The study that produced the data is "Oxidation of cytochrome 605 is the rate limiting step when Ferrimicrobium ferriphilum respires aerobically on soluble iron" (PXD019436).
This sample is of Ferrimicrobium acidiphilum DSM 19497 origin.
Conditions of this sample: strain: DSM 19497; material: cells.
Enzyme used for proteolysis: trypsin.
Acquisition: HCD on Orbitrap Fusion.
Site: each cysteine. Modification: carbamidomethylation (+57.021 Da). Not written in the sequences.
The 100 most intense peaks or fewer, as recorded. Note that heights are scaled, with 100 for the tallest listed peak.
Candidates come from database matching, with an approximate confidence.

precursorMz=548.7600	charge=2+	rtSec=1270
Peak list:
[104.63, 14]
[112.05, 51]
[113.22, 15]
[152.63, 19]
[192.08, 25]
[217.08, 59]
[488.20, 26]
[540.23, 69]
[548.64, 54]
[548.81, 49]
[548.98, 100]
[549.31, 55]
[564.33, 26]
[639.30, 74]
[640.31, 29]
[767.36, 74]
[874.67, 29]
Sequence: SELQVAM[Oxidation]M[Oxidation]R - 99%
Chemical formula: C43H77N13O16S2
Bond coverage: 4 of 8
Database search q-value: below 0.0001
From protein: Succinate dehydrogenase flavoprotein subunit (sdhA, A0A0D8FVX5)
Protein positions: 458-466
Measured neutral mass: 1095.505 Da
Order not fixed by the main ion series: S1-E2, A6-R9
Peaks accounted for:
b2	217.08
y4	540.23
y5	639.30
y6	767.36